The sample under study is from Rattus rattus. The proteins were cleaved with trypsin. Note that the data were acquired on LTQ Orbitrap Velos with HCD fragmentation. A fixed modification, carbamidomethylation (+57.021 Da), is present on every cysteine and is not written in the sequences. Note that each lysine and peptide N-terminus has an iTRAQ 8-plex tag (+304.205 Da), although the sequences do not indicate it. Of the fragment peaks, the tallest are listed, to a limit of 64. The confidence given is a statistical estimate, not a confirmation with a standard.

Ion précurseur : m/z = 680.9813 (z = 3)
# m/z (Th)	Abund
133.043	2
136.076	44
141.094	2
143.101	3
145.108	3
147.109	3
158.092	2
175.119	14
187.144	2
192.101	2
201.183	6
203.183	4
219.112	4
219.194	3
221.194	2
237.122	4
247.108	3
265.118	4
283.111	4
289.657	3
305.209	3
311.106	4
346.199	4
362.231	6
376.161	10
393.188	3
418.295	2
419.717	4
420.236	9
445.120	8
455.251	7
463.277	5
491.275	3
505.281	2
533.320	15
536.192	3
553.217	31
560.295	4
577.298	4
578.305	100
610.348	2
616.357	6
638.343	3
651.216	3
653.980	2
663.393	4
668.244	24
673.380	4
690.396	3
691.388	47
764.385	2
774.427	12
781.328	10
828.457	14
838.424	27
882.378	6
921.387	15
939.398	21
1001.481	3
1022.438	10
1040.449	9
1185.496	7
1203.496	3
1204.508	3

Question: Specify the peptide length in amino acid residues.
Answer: 14 amino acid residues.

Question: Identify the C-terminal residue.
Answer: That is arginine (R).

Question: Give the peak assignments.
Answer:
- 175.119: y1
- 393.188: y2
- 553.217: y3
- 668.244: y4
- 781.328: y5
- 882.378: y6
- 939.398: y7
- 1040.449: y8
- 1203.496: y9
- 362.231: b1
- 463.277: b2
- 578.305: b3
- 691.388: b4
- 838.424: b5
- 1001.481: b6
- 158.092: y1-17
- 376.161: y2-17
- 536.192: y3-17
- 651.216: y4-17
- 921.387: y7-18
- 1022.438: y8-18
- 1185.496: y9-18
- 560.295: b3-18
- 673.380: b4-18
- 774.427: b5-64
- 663.393: a4
- 237.122: int. YT-28
- 247.108: int. YT-18
- 265.118: int. YT
- 283.111: int. M(ox)Y-28
- 311.106: int. M(ox)Y
- 133.043: immonium C(cam)
- 136.076: immonium Y
- 305.209: tag ion
- 1204.508: y9 M+1

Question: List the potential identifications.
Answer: GTDIM(ox)YTGTLDCW(diox)R (90%)